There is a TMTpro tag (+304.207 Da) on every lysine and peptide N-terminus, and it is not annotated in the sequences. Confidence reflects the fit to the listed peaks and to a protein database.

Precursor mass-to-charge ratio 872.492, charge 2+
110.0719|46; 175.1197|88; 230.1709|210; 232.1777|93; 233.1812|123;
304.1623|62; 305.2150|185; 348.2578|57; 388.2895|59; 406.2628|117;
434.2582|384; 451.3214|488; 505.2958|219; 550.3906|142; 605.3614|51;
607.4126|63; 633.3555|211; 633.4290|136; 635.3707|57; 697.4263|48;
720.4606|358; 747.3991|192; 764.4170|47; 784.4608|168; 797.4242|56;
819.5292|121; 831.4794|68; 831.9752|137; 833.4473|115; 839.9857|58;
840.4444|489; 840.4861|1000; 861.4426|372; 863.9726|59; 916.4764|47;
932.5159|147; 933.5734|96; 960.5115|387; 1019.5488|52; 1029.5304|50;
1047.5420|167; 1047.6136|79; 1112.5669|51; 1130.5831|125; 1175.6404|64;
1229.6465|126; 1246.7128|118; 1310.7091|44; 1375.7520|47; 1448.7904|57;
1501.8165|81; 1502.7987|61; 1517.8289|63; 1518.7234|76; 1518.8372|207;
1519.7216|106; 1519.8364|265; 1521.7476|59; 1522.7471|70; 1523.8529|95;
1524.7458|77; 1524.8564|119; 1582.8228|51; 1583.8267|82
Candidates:
- EAQNNVSM[Oxidation]VK: 0.90
Calculated mass: 1742.9482 Da
Matched intensity: 63%
Backbone bonds with an ion: 9 of 9
Species: Mus musculus
Peak labels:
110.0719|46 "unassigned"; 175.1197|88 "unassigned"; 230.1709|210 "unassigned"; 232.1777|93 "unassigned"; 233.1812|123 "unassigned";
304.1623|62 "unassigned"; 305.2150|185 "cleaved tag"; 348.2578|57 "unassigned"; 388.2895|59 "unassigned"; 406.2628|117 "a1";
434.2582|384 "b1"; 451.3214|488 "y1"; 505.2958|219 "b2"; 550.3906|142 "y2"; 605.3614|51 "a3";
607.4126|63 "unassigned"; 633.3555|211 "b3"; 633.4290|136 "y3-CH4SO"; 635.3707|57 "unassigned"; 697.4263|48 "y3";
720.4606|358 "y4-CH4SO"; 747.3991|192 "b4"; 764.4170|47 "unassigned"; 784.4608|168 "y4"; 797.4242|56 "unassigned";
819.5292|121 "y5-CH4SO"; 831.4794|68 "unassigned"; 831.9752|137 "unassigned"; 833.4473|115 "a5"; 839.9857|58 "unassigned";
840.4444|489 "unassigned"; 840.4861|1000 "parent-CH4SO^2"; 861.4426|372 "b5"; 863.9726|59 "parent-NH3^2"; 916.4764|47 "unassigned";
932.5159|147 "a6"; 933.5734|96 "y6-CH4SO"; 960.5115|387 "b6"; 1019.5488|52 "a7"; 1029.5304|50 "b7-H2O";
1047.5420|167 "b7"; 1047.6136|79 "y7-CH4SO"; 1112.5669|51 "unassigned"; 1130.5831|125 "b8-CH4SO"; 1175.6404|64 "unassigned";
1229.6465|126 "b9-CH4SO"; 1246.7128|118 "y9-CH4SO"; 1310.7091|44 "y9"; 1375.7520|47 "unassigned"; 1448.7904|57 "unassigned";
1501.8165|81 "unassigned"; 1502.7987|61 "unassigned"; 1517.8289|63 "unassigned"; 1518.7234|76 "unassigned"; 1518.8372|207 "unassigned";
1519.7216|106 "unassigned"; 1519.8364|265 "unassigned"; 1521.7476|59 "unassigned"; 1522.7471|70 "unassigned"; 1523.8529|95 "unassigned";
1524.7458|77 "unassigned"; 1524.8564|119 "unassigned"; 1582.8228|51 "unassigned"; 1583.8267|82 "unassigned"

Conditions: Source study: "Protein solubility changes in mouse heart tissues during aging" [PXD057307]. The sample originates from Mus musculus. Conditions of this sample: material: heart tissue; fraction: 31. Digestion: trypsin. The mass spectrometer used was Q Exactive HF, with HCD as the fragmentation method.